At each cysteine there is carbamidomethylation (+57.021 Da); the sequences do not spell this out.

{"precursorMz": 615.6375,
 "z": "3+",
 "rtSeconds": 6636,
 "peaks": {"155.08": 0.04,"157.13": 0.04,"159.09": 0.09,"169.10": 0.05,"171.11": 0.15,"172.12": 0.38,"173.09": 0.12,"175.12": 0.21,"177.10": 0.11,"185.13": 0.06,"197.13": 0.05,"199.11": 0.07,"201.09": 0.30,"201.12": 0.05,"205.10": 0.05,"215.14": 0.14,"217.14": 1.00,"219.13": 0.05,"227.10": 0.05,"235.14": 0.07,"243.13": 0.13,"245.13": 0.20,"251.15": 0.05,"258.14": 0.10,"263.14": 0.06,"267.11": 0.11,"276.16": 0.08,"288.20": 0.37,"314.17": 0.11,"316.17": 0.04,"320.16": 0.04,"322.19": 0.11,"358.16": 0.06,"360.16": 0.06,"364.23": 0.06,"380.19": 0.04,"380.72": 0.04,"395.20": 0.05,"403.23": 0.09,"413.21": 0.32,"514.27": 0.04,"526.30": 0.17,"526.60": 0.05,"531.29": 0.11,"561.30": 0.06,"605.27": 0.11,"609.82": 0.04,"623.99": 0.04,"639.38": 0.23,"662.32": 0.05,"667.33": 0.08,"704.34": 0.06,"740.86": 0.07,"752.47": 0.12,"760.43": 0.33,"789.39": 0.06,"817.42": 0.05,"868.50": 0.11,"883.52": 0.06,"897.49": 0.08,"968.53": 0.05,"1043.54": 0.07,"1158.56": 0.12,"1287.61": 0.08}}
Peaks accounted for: [(217.14, "a2"), (245.13, "b2"), (258.14, "y2-H2O"), (276.16, "y2"), (314.17, "int(IAE)"), (316.17, "b3"), (358.16, "int(LED)"), (364.23, "int(LLH)"), (380.19, "int(LHE)"), (395.20, "y3-H2O"), (413.21, "y3"), (526.30, "y4"), (639.38, "y5"), (752.47, "y6"), (1043.54, "y8"), (1158.56, "y9"), (1287.61, "y10")]
Best candidate: MIAELEDCMILLHEK, probability 99%
Modifications: only the fixed ones
Calculated monoisotopic mass: 1843.8882 Da
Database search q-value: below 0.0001
Protein: Chaperonin GroEL (groEL, Q5LV15)
Residues: 211-225
Organism: Ruegeria pomeroyi
Order not shown by the fragments: M1-I2, E4-L5, C8-M9, E14-K15

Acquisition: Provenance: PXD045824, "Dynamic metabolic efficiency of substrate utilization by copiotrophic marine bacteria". Organisms in this study: Alteromonas macleodii and Ruegeria pomeroyi DSS-3. Sample conditions: strain: DSS-3; material: cells; medium: acetate. Peptides were generated by digestion with trypsin. The instrument was Orbitrap Fusion.